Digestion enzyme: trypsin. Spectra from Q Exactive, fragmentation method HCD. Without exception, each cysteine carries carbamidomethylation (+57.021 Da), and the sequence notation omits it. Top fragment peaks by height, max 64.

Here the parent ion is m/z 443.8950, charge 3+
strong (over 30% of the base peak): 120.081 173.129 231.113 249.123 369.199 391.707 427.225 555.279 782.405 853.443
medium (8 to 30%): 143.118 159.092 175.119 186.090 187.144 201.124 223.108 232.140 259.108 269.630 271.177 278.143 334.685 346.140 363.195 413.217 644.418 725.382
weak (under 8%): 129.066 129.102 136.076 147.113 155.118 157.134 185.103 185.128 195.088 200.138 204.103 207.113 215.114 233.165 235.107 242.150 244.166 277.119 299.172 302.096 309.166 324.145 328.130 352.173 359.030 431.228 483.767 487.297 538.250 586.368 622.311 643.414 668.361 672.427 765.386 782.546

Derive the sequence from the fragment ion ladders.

Neutral mass 1328.663 Da (precursor m/z 443.8950, 3+).

y series, C-terminal end first, starting from the mass of water plus a proton (19.018):
y1 175.119: +156.101 = R
y2 232.140: +57.021 = G
y3 369.199: +137.059 = H
y4 555.279: +186.080 = W
y5 668.361: +113.082 = L/I
y6 725.382: +57.021 = G
y7 782.405: +57.023 = G
y8 853.443: +71.038 = A
From: last y ion; to: whole peptide (MH+); difference: 476.23 = a gap of unknown composition

The steps fix (476.23 Da)AGGLWHGR, where a mass stands for residues that they leave open. L = Leu or Ile.

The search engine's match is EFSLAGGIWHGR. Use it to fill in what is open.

476.23 = EFSL (calculated 476.227)
Its calculated mass is 1328.663 Da, and the precursor gives 1328.663.

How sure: near certain, 99%
Marked peaks: y1 = 175.119; y2 = 232.140; y3 = 369.199; y3^2 = 185.103; y4 = 555.279; y4^2 = 278.143; y5 = 668.361; y5^2 = 334.685; y6 = 725.382; y6^2 = 363.195; y7 = 782.405; y7^2 = 391.707; y8 = 853.443; y8^2 = 427.225; y9^2 = 483.767; b2 = 277.119; y2-NH3 = 215.114; y3-NH3 = 352.173; y4-NH3 = 538.250; y4-NH3^2 = 269.630; y7-NH3 = 765.386; b2-H2O = 259.108; b3-H2O = 346.140; a2 = 249.123; internal AG = 129.066; internal LA-CO = 157.134; internal SL-CO = 173.129; internal LA = 185.128; internal HG = 195.088; internal SL = 201.124; internal FS-CO = 207.113; internal FS = 235.107; internal LAG = 242.150; internal LAGG = 299.172; internal WH = 324.145; imm. F = 120.081; imm. W = 159.092